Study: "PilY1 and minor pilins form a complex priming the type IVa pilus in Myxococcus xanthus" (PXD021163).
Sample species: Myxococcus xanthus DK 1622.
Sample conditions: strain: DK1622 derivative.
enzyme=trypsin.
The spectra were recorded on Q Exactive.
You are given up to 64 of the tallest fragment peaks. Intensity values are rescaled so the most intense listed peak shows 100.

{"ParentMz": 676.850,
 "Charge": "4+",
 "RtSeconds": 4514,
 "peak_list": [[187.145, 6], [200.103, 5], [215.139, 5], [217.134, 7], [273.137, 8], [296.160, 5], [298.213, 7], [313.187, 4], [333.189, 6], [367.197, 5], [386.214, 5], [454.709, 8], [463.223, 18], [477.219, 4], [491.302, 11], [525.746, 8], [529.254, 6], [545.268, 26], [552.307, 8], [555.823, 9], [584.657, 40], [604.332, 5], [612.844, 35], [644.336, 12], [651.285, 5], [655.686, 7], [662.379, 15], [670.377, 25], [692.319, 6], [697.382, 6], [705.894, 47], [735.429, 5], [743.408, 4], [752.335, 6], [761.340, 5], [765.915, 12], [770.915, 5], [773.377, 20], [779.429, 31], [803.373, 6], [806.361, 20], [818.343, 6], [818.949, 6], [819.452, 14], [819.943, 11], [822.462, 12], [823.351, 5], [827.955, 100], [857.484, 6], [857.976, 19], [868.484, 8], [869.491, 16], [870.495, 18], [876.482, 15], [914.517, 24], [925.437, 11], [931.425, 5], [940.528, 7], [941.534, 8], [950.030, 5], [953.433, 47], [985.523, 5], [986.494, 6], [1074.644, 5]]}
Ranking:
#1 FMLHYNFPPFSVNETKPLRGPGR - 99%
Chemical formula: C126H186N34O31S; Theoretical neutral mass: 2703.3744 Da; Share of listed intensity explained: 53%; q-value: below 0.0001; Protein match: Polyribonucleotide nucleotidyltransferase (pnp, Q1DAM1); Organism: Myxococcus xanthus; Precursor neutral mass: 2703.371 Da
Peak annotations:
y15^2	827.955
y13^2	705.894
b7	953.433
y16^3	584.657
y11^2	612.844
y14^2	779.429
b6	806.361
y16^2	876.482
y12^2	662.379
a7	925.437
y9^2	491.302
y10^2	555.823
b8^2	525.746
y15^3	552.307
b5	692.319
y13-17^2	697.382
y15-18^2	818.949
b4	529.254
y4	386.214
y14-17^2	770.915
y11-17^2	604.332
y7-17	735.429
b7^2	477.219
Likely co-fragmented peptide: SSDTAELVLENVEVPDSAR (3+), giving y3 333.189, y5 545.268, y6 644.336, y7 773.377, b8 803.373, y9 986.494